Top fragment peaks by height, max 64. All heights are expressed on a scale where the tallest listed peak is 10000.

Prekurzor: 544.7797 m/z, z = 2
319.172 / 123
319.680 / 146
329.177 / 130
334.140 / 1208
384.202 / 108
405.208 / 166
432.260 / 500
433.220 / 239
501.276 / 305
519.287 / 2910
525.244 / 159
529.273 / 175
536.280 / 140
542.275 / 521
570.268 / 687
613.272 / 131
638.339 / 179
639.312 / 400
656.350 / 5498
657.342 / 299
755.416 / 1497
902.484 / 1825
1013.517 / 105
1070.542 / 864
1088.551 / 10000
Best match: GEFVHSLSGR (near certain, 99%)
Mods: none; Chemical formula: C47H73N15O15; Calculated monoisotopic mass: 1087.5411 Da; Mass error: +3.5 ppm; Cleavages seen: 6 of 9; Cleavage: one end was not made by the enzyme
Peak labels:
319.172 / 123 <y3>
319.680 / 146 <n/a>
329.177 / 130 <n/a>
334.140 / 1208 <b3>
384.202 / 108 <internal FVH>
405.208 / 166 <n/a>
432.260 / 500 <y4>
433.220 / 239 <n/a>
501.276 / 305 <y5-H2O>
519.287 / 2910 <y5>
525.244 / 159 <n/a>
529.273 / 175 <n/a>
536.280 / 140 <n/a>
542.275 / 521 <a5>
570.268 / 687 <b5>
613.272 / 131 <n/a>
638.339 / 179 <y6-H2O>
639.312 / 400 <n/a>
656.350 / 5498 <y6>
657.342 / 299 <n/a>
755.416 / 1497 <y7>
902.484 / 1825 <y8>
1013.517 / 105 <y9-H2O>
1070.542 / 864 <n/a>
1088.551 / 10000 <prec>

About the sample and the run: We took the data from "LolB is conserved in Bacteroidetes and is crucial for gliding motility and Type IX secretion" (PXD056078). Source species: Flavobacterium johnsoniae. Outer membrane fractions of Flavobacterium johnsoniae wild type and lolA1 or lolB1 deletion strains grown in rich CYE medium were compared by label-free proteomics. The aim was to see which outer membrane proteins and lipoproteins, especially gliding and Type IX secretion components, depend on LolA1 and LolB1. The enzyme used for digestion was trypsin. Note that the instrument was timsTOF Pro.